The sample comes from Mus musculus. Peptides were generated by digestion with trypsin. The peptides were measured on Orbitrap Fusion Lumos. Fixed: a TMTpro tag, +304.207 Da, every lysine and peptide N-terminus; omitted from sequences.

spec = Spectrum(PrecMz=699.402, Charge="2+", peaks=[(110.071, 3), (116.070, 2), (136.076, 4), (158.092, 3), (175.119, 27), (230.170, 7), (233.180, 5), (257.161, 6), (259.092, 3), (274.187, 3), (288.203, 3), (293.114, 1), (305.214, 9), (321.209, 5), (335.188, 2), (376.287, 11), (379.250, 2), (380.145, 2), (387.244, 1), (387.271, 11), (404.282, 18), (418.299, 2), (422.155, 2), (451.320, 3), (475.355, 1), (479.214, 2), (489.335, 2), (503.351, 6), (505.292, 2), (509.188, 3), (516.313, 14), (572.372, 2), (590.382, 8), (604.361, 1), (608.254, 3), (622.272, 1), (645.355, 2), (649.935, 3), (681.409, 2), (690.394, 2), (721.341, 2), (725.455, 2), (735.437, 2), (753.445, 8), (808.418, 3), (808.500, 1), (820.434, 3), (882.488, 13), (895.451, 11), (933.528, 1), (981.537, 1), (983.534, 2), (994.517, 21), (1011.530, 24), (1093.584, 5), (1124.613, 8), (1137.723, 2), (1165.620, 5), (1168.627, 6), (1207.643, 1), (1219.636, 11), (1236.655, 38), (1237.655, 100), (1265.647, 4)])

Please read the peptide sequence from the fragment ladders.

Precursor neutral mass is 1396.789 Da (m/z 699.402, charge state 2+).

y ladder, starting at 19.018 for water plus a proton, read from the C-terminus:
y1 175.119: +156.101 = R
y2 274.187: +99.068 = V
y3 387.271: +113.084 = L/I
y4 516.313: +129.042 = E
y5 645.355: +129.042 = E
y6 808.418: +163.063 = Y
y7 895.451: +87.033 = S
y8 994.517: +99.066 = V
Subtracting the last y ion from MH+: 403.28 = V with the terminal +304.21

b-ion ladder, read starting at the N-terminus, from a single proton (1.007):
b1 404.282: +403.275 = V with the terminal +304.21
b2 503.351: +99.069 = V
b3 590.382: +87.031 = S
b4 753.445: +163.063 = Y
b5 882.488: +129.043 = E
b6 1011.530: +129.042 = E
b7 1124.613: +113.083 = L/I
Gap from the last b ion to MH+ - H2O: 255.17 = possibly R + V (order not shown)

Answer: the peptide is VVSYEEIVR, with calculated mass 1396.789 Da. Caveat: nothing in these steps tells L from I.

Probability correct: 0.99
Peak labels:
| m/z | ion |
|---|---|
| 136.076 | imm. Y |
| 158.092 | y1-NH3 |
| 175.119 | y1 |
| 257.161 | y2-NH3 |
| 259.092 | int. EE |
| 274.187 | y2 |
| 293.114 | int. YE |
| 305.214 | tag ion |
| 376.287 | a1 |
| 380.145 | int. SYE |
| 387.271 | y3 |
| 404.282 | b1 |
| 422.155 | int. YEE |
| 475.355 | a2 |
| 479.214 | int. VSYE |
| 503.351 | b2 |
| 509.188 | int. SYEE |
| 516.313 | y4 |
| 572.372 | b3-H2O |
| 590.382 | b3 |
| 645.355 | y5 |
| 690.394 | parent-H2O++ |
| 725.455 | a4 |
| 735.437 | b4-H2O |
| 753.445 | b4 |
| 808.418 | y6 |
| 882.488 | b5 |
| 895.451 | y7 |
| 983.534 | a6 |
| 994.517 | y8 |
| 1011.530 | b6 |
| 1124.613 | b7 |